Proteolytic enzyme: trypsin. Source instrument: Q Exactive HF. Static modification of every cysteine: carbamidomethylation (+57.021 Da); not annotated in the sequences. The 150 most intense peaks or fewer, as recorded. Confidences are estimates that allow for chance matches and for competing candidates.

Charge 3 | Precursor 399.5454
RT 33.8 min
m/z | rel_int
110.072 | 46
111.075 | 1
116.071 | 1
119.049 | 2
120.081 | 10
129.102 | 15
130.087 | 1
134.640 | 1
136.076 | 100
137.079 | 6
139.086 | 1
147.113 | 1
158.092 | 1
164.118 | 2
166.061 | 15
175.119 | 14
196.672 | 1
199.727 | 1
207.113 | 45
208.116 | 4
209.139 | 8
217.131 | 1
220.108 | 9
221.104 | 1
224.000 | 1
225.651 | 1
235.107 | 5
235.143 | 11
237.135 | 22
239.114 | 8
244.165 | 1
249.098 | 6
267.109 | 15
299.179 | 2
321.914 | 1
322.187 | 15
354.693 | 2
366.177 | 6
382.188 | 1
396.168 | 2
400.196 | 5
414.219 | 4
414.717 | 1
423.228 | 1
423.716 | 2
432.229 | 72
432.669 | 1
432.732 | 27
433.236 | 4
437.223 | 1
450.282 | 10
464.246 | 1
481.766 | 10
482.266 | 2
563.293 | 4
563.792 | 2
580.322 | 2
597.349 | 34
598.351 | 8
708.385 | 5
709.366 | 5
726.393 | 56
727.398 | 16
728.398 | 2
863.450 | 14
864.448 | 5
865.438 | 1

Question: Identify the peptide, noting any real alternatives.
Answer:
  AYVHEFKFR (0.99)

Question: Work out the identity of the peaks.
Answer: 136.08 is imm(Y) | 432.23 is y6++ | 726.39 is y5 | 110.07 is imm(H) | 207.11 is a2 | 597.35 is y4 | 432.73 is y6++ 13C | 237.14 is internal VH | 727.40 is y5 13C | 322.19 is y2 | 267.11 is internal HE | 863.45 is y6 | 175.12 is y1 | 450.28 is y3 | 481.77 is y7++ | 120.08 is imm(F) | 598.35 is y4 13C | 209.14 is internal VH-CO | 239.11 is internal HE-CO | 137.08 is imm(Y) 13C | 249.10 is internal HE-H2O | 366.18 is internal VHE | 235.11 is b2 | 864.45 is y6 13C | 400.20 is internal YVH | 708.39 is y5-H2O | 709.37 is y5-NH3 | 433.24 is y6++ 13C2 | 208.12 is a2 13C | 563.29 is y8++ | 299.18 is y4++ | 580.32 is y4-NH3 | 482.27 is y7++ 13C | 728.40 is y5 13C2 | 563.79 is y8++ 13C | 423.72 is y6-NH3++ | 354.69 is y5-H2O++ | 111.08 is imm(H) 13C | 423.23 is y6-H2O++ | 217.13 is y3-NH3++ | 158.09 is y1-NH3

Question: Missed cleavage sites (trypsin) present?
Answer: The chain stayed uncut after K7, which makes 1.

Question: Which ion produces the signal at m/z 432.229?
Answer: m/z: 432.229 | Ion: y6++ | Description: the last 6 residues (HEFKFR), charge 2+